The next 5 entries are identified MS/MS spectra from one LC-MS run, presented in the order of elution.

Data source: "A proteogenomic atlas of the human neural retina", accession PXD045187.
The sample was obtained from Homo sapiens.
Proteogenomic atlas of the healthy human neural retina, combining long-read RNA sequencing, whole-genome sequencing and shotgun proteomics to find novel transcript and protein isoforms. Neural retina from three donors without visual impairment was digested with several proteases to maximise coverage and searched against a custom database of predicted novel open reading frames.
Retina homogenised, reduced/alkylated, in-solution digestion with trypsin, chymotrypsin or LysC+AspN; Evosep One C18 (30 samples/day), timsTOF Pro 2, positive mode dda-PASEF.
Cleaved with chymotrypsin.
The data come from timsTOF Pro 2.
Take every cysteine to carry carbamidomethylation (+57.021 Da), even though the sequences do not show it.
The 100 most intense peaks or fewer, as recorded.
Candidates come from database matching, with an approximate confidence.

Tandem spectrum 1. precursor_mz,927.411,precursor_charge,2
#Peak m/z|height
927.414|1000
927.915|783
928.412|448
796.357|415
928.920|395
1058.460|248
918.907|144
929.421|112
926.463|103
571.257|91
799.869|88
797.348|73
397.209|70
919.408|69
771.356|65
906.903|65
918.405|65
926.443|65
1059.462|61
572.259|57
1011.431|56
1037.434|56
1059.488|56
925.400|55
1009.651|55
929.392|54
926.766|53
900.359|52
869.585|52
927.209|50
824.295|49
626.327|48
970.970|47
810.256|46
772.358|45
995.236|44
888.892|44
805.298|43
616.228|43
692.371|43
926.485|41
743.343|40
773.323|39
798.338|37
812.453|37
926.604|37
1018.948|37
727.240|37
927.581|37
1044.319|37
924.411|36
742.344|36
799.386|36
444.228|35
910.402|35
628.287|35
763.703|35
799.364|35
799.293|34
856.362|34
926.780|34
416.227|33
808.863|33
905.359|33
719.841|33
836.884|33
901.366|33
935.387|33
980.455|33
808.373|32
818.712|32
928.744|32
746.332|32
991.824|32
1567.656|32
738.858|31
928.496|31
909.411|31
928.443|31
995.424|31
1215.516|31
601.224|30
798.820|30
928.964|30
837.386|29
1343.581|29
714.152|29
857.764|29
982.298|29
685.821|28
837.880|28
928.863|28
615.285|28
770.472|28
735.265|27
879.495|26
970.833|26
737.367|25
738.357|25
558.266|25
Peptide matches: {"DGNKPTETSQPQSSTGGY": "very high, 99%"}
Chemical formula: C75H116N22O33 | Explained intensity: 48% | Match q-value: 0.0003 | Protein match: RNA-binding protein EWS (EWSR1, Q01844) | Organism: Homo sapiens
Labelled peaks: 558.266: internal-PQSSTG | 685.821: b_13++ | 742.344: b_7 | 771.356: b_15-NH3++ | 796.357: y_8 | 797.348: y_8 iso1 | 798.338: y_8 iso2 | 799.364: b_16-H2O++ | 799.869: b_16-NH3++ | 808.373: b_16++ | 808.863: b_16++ iso1 | 836.884: b_17++ | 837.386: b_17++ iso1 | 837.880: b_17++ iso2 | 918.405: prec-H2O++ | 918.907: prec-NH3++ | 919.408: prec-NH3++ iso1 | 924.411: y_9 | 927.414: prec++ | 927.915: prec++ iso1 | 928.412: prec++ iso2 | 1011.431: y_10

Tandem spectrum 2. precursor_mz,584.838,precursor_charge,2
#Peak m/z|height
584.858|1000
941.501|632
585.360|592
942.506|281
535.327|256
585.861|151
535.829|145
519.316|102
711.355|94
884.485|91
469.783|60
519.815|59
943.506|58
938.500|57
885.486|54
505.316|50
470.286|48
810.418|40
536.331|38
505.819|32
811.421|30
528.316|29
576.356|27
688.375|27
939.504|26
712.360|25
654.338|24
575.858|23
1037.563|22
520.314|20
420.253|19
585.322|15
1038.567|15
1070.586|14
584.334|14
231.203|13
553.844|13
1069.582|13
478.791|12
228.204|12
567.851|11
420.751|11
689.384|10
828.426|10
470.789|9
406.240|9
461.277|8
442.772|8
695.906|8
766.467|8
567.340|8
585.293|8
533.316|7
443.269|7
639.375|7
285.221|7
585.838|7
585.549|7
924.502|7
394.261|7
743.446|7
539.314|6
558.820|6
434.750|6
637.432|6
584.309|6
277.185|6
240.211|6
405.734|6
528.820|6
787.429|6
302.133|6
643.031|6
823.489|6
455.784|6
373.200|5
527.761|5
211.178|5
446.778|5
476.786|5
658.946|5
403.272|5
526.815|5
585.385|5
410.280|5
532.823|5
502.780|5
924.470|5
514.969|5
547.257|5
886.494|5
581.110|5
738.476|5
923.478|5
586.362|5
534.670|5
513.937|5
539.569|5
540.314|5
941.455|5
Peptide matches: {"VKGPVREGDVL": "very high, 99%"}
Chemical formula: C51H89N15O16 | Explained intensity: 29% | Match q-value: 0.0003 | Protein match: Small ribosomal subunit protein eS28 (RPS28, P62857) | Organism: Homo sapiens
Labelled peaks: 637.432: b_6 | 688.375: y_6 | 689.384: y_6 iso1 | 766.467: b_7 | 787.429: y_7 | 823.489: b_8 | 884.485: y_8 | 885.486: y_8 iso1 | 886.494: y_8 iso2 | 923.478: y_9-H2O | 924.470: y_9-H2O iso1 | 924.502: y_9-NH3 | 938.500: b_9 | 939.504: b_9 iso1 | 941.501: y_9 | 942.506: y_9 iso1 | 943.506: y_9 iso2 | 1037.563: b_10 | 1038.567: b_10 iso1 | 1069.582: y_10 | 1070.586: y_10 iso1

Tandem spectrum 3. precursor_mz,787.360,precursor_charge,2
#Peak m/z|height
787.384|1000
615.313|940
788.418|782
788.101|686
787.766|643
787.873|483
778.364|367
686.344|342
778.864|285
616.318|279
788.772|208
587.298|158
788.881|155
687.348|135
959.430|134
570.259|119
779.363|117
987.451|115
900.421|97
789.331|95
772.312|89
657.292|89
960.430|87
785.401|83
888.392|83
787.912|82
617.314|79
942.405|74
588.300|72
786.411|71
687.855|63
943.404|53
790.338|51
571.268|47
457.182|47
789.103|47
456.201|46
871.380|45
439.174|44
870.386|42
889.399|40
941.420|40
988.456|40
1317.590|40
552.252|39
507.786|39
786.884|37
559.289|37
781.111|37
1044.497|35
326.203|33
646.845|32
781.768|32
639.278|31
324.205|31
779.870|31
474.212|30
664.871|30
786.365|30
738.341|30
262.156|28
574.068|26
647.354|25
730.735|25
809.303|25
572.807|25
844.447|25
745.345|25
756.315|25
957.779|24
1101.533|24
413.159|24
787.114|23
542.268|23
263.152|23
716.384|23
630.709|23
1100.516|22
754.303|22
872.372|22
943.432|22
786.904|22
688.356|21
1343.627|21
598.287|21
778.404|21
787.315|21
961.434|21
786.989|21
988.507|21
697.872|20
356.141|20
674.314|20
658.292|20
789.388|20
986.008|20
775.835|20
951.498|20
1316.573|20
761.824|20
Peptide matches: {"QEDTLSDVAPPRDM": "very high, 99%"}
Chemical formula: C64H104N18O26S | Explained intensity: 43% | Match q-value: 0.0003 | Protein match: Microtubule-associated protein 1B (MAP1B, P46821) | Organism: Homo sapiens
Labelled peaks: 542.268: y_10-NH3++ | 570.259: b_5-NH3 | 571.268: b_5-NH3 iso1 | 598.287: y_5-NH3 | 615.313: y_5 | 616.318: y_5 iso1 | 617.314: y_5 iso2 | 657.292: b_6-NH3 | 658.292: b_6-NH3 iso1 | 674.314: b_6 | 686.344: y_6 | 687.348: y_6 iso1 | 688.356: y_6 iso2 | 772.312: b_7-NH3 | 778.364: prec-H2O++ | 778.864: prec-H2O++ iso1 | 779.363: prec-H2O++ iso2 | 779.870: prec-H2O++ iso3 | 785.401: y_7 | 786.411: y_7 iso1 | 789.331: b_7 | 790.338: b_7 iso1 | 870.386: b_8-H2O | 871.380: b_8-NH3 | 872.372: b_8-NH3 iso1 | 888.392: b_8 | 889.399: b_8 iso1 | 900.421: y_8 | 941.420: b_9-H2O | 942.405: b_9-NH3 | 943.404: b_9-NH3 iso1 | 959.430: b_9 | 960.430: b_9 iso1 | 961.434: b_9 iso2 | 987.451: y_9 | 988.456: y_9 iso1 | 1100.516: y_10 | 1101.533: y_10 iso1 | 1316.573: y_12

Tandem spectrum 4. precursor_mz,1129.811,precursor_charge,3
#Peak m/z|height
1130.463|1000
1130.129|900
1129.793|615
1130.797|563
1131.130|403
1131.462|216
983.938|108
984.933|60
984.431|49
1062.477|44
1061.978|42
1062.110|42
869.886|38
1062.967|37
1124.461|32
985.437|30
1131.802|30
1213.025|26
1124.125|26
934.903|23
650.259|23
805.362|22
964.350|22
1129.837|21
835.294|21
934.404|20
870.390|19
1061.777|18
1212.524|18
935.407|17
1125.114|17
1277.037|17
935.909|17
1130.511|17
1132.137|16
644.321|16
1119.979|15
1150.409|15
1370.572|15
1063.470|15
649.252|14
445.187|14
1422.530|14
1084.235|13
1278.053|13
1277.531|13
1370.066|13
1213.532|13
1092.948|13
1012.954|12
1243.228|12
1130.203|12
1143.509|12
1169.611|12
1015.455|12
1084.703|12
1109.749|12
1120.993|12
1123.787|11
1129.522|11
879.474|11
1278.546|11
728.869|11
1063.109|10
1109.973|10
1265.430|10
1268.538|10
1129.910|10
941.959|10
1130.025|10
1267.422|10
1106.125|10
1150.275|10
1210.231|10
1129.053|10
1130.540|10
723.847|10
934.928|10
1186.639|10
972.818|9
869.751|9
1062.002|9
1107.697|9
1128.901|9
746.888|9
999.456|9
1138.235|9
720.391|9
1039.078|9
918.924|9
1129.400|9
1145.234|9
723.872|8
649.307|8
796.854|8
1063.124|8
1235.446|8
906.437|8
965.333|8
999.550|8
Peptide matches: {"SEAREDMAALEKDYEEVGVDSVEGEGEEEGE": "high, 90%"}
Chemical formula: C137H211N35O63S | Explained intensity: 28% | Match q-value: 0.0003
Labelled peaks: 649.252: y_6 | 723.847: b_13++ | 796.854: b_14-NH3++ | 805.362: b_14++ | 835.294: y_8 | 869.886: b_15++ | 870.390: b_15++ iso1 | 934.404: b_16++ | 934.903: b_16++ iso1 | 935.407: b_16++ iso2 | 935.909: b_16++ iso3 | 964.350: y_9 | 983.938: b_17++ | 984.431: b_17++ iso1 | 984.933: b_17++ iso2 | 985.437: b_17++ iso3 | 1061.978: b_19++ | 1062.477: b_19++ iso1 | 1062.967: b_19++ iso2 | 1063.470: b_19++ iso3 | 1092.948: y_20++ | 1124.125: prec-NH3+++ | 1124.461: prec-NH3+++ iso1 | 1129.793: prec+++ | 1150.409: y_11 | 1212.524: b_22++ | 1213.025: b_22++ iso1 | 1213.532: b_22++ iso2 | 1265.430: y_12 | 1268.538: b_23-NH3++ | 1277.037: b_23++ | 1277.531: b_23++ iso1 | 1278.053: b_23++ iso2 | 1278.546: b_23++ iso3 | 1370.066: b_25++ | 1370.572: b_25++ iso1

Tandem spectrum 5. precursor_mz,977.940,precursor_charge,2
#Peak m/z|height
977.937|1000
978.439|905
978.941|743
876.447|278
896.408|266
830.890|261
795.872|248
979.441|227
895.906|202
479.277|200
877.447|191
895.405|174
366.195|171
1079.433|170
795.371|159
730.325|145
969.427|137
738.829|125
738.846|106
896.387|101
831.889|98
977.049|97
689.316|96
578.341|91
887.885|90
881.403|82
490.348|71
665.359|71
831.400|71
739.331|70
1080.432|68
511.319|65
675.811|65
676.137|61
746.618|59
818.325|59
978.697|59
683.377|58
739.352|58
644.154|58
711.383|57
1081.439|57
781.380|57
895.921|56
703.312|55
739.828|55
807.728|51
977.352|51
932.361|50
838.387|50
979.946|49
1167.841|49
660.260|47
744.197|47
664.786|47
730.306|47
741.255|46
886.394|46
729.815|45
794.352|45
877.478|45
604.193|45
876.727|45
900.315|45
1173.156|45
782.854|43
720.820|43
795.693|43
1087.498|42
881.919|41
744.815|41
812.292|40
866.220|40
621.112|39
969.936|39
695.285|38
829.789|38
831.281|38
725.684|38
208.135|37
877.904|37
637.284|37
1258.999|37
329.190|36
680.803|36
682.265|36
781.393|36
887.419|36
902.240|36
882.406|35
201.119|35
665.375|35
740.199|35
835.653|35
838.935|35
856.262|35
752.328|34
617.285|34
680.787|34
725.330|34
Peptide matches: {"SNEERSDGGFPNSVIAEF": "very high, 99%"}
Chemical formula: C83H123N23O32 | Explained intensity: 64% | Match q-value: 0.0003 | Protein match: Soluble lamin-associated protein of 75 kDa (FAM169A, Q9Y6X4) | Organism: Homo sapiens
Labelled peaks: 578.341: y_5 | 637.284: b_12-NH3++ | 665.359: y_6 | 680.787: b_13-NH3++ | 689.316: b_13++ | 703.312: b_6 | 729.815: b_14-H2O++ | 730.306: b_14-NH3++ | 738.829: b_14++ | 739.331: b_14++ iso1 | 739.828: b_14++ iso2 | 795.371: b_15++ | 795.872: b_15++ iso1 | 818.325: b_7 | 830.890: b_16++ | 831.400: b_16++ iso1 | 831.889: b_16++ iso2 | 876.447: y_8 | 877.447: y_8 iso1 | 886.394: b_17-H2O++ | 895.405: b_17++ | 895.906: b_17++ iso1 | 895.921: b_17++ iso1 | 896.408: b_17++ iso2 | 932.361: b_9 | 969.427: prec-NH3++ | 969.936: prec-NH3++ iso1 | 977.937: prec++ | 978.439: prec++ iso1 | 978.941: prec++ iso2 | 979.441: prec++ iso3 | 1079.433: b_10 | 1080.432: b_10 iso1 | 1081.439: b_10 iso2